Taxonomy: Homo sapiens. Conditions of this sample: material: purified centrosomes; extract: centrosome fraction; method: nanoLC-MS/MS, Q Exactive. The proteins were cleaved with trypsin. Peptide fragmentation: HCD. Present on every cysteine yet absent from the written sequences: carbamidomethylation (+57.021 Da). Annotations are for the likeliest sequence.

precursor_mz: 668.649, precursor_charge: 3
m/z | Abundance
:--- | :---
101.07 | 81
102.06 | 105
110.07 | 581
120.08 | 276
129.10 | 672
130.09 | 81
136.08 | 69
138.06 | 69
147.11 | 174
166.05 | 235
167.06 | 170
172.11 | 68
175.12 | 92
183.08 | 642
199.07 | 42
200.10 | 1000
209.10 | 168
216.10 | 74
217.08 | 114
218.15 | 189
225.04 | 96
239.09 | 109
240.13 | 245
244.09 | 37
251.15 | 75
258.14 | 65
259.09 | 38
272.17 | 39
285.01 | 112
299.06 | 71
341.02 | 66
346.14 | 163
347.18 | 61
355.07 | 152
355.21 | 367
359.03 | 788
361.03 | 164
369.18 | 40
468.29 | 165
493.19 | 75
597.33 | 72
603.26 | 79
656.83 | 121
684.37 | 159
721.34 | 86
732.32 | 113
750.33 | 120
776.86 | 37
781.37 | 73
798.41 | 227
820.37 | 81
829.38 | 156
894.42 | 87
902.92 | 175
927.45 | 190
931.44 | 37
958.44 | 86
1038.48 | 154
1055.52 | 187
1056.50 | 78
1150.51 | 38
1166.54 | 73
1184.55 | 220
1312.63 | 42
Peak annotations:
147.11,y(1)+
218.15,y(2)+
355.21,y(3)+
468.29,y(4)+
597.33,y(5)+
684.37,y(6)+
798.41,y(7)+
927.45,y(8)+
1055.52,y(9)+
1184.55,y(10)+
656.83,y(11)++
721.34,y(12)++
829.38,y(14)++
902.92,y(15)++
200.10,b(2)+
347.18,b(3)+
129.10,y(1)-H2O+
130.09,y(1)-NH3+
1038.48,y(9)-NH3+
1166.54,y(10)-H2O+
776.86,y(13)-H2O++
894.42,y(15)-NH3++
958.44,y(16)-NH3++
183.08,b(2)-NH3+
172.11,a(2)+
199.07,internal SE-H2O
209.10,internal HA
216.10,internal EN-CO
217.08,internal SE
240.13,internal EK-H2O
244.09,internal EN
251.15,internal LH
258.14,internal EK
259.09,internal EE
493.19,internal FSEE
101.07,Imm-Q
102.06,Imm-E
110.07,Imm-H
120.08,Imm-F
Putative peptide: AQFSEEKEQENSELHAK
ID confidence: confident
PTMs: none; Formula: C84H130N24O33; Calculated mass: 2002.9232 Da; Explained intensity: 71%; Bonds covered: 14 of 16; Protein: Centriolin (CNTRL, Q7Z7A1); Protein positions: 758-774; Taxon: Homo sapiens; Observed mass: 2002.925 Da